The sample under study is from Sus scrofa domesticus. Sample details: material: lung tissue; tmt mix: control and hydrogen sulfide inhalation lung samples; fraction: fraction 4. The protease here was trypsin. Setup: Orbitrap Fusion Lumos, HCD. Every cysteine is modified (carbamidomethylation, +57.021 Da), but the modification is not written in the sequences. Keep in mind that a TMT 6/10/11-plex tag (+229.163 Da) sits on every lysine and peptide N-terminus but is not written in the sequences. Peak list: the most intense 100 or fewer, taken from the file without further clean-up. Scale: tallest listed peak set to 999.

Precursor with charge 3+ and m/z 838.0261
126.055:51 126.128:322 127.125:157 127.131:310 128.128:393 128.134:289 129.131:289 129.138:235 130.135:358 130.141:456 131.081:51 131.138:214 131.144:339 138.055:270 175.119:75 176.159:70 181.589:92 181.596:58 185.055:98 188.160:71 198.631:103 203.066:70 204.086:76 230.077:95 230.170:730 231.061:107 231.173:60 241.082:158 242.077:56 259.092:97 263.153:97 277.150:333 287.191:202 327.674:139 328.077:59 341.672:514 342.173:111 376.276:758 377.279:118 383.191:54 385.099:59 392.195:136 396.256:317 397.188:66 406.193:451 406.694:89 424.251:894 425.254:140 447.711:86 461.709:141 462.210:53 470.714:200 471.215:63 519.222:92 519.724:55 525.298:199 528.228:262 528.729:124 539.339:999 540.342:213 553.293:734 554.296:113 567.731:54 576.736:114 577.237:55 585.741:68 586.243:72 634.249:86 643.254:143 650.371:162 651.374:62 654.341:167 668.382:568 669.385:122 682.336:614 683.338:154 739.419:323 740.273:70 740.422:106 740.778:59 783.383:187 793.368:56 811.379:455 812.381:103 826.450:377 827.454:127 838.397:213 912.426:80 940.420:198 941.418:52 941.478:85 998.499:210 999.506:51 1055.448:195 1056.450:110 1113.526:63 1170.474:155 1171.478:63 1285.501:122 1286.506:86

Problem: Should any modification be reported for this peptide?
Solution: None to report.

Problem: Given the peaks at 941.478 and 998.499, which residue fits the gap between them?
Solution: Observed difference: 57.021. Matching residue: glycine (G). Residue mass: 57.021.

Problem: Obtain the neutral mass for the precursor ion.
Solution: First m/z − 1.00728, then × 3: 2511.056 Da.

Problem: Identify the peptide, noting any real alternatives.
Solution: GHEEEEDDDNDGDSAEYK (prob. 0.99)

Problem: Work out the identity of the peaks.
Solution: 126.128 = reporter ion, 127.125 = reporter ion, 127.131 = reporter ion, 128.128 = reporter ion, 128.134 = reporter ion, 129.131 = reporter ion, 129.138 = reporter ion, 130.135 = reporter ion, 130.141 = reporter ion, 131.138 = reporter ion, 131.144 = reporter ion, 185.055 = DS-18 internal, 203.066 = DS internal, 230.077 = DN internal, 230.170 = cleaved tag, 231.061 = DD internal, 231.173 = cleaved tag isotope, 241.082 = EE-18 internal, 259.092 = EE internal, 277.150 = b3^2+, 287.191 = b1, 341.672 = b4^2+, 342.173 = b4^2+ isotope, 376.276 = y1, 377.279 = y1 isotope, 396.256 = a2, 397.188 = b5-18^2+, 406.193 = b5^2+, 406.694 = b5^2+ isotope, 424.251 = b2, 425.254 = b2 isotope, 461.709 = b6-18^2+, 462.210 = b6-18^2+ isotope, 470.714 = b6^2+, 471.215 = b6^2+ isotope, 519.222 = b7-18^2+, 519.724 = b7-18^2+ isotope, 525.298 = a3, 528.228 = b7^2+, 528.729 = b7^2+ isotope, 539.339 = y2, 540.342 = y2 isotope, 553.293 = b3, 554.296 = b3 isotope, 576.736 = b8-18^2+, 577.237 = b8-18^2+ isotope, 585.741 = b8^2+, 586.243 = b8^2+ isotope, 634.249 = b9-18^2+, 643.254 = b9^2+, 650.371 = y3-18, 651.374 = y3-18 isotope, 654.341 = a4, 668.382 = y3, 669.385 = y3 isotope, 682.336 = b4, 683.338 = b4 isotope, 739.419 = y4, 740.422 = y4 isotope, 783.383 = a5, 793.368 = b5-18, 811.379 = b5, 812.381 = b5 isotope, 826.450 = y5, 827.454 = y5 isotope, 912.426 = a6, 940.420 = b6, 941.418 = b6 isotope, 941.478 = y6, 998.499 = y7, 999.506 = y7 isotope, 1055.448 = b7, 1056.450 = b7 isotope, 1113.526 = y8, 1170.474 = b8, 1171.478 = b8 isotope, 1285.501 = b9, 1286.506 = b9 isotope